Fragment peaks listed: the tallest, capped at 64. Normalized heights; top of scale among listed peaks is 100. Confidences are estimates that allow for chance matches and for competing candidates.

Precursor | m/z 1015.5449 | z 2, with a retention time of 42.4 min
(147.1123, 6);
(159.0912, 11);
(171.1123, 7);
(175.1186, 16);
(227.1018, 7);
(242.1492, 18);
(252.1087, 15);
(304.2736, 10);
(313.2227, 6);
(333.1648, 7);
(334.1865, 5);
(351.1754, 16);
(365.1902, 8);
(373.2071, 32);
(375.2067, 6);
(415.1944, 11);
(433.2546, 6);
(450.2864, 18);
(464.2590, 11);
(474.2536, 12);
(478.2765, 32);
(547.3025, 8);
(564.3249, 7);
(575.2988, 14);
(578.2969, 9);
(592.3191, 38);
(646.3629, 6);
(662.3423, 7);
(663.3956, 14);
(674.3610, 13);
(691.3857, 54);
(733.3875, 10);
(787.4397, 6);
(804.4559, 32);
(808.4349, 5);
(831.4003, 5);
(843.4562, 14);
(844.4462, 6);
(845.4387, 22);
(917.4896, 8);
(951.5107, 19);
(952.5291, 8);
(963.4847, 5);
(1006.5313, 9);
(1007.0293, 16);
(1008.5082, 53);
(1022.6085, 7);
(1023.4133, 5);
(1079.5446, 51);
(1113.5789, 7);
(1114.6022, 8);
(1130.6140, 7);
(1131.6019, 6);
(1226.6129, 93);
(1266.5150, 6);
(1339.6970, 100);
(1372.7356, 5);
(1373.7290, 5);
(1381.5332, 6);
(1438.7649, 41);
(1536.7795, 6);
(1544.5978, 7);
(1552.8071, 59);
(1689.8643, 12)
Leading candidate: IGAVHNVIFAGFAASSLAER
Est. probability: 0.99
Elemental formula: C92H144N26O26 | Calculated mass: 2029.0745 Da | Share of listed intensity explained: 68% | Bonds covered: 12 of 19 | Protein: Acetyl-coenzyme A synthetase (TGGT1_266640, S7UHB7) | Location: 212-231 | Organism: Toxoplasma gondii | Measured neutral mass: 2029.075 Da | Residues the ladder does not order: I1-G2, G11-A13, S15-E19
Annotation:
mz,ion
171.1123,b2
175.1186,y1
242.1492,b3
252.1087,internal HN
351.1754,internal VHN
365.1902,internal GAVH
464.2590,internal HNVI
478.2765,b5
564.3249,a6
592.3191,b6
662.3423,y6
663.3956,a7
674.3610,b7-NH3
691.3857,b7
733.3875,y7
787.4397,b8-NH3
845.4387,y16(2+)
1006.5313,prec-H2O(2+)
1007.0293,prec-NH3(2+)
1008.5082,y10
1079.5446,y11
1226.6129,y12
1339.6970,y13
1438.7649,y14
1552.8071,y15
1689.8643,y16

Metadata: Species of origin: Toxoplasma gondii GT1. Experimental condition: material: tachyzoites. Digestion: trypsin. These spectra were measured on Q Exactive.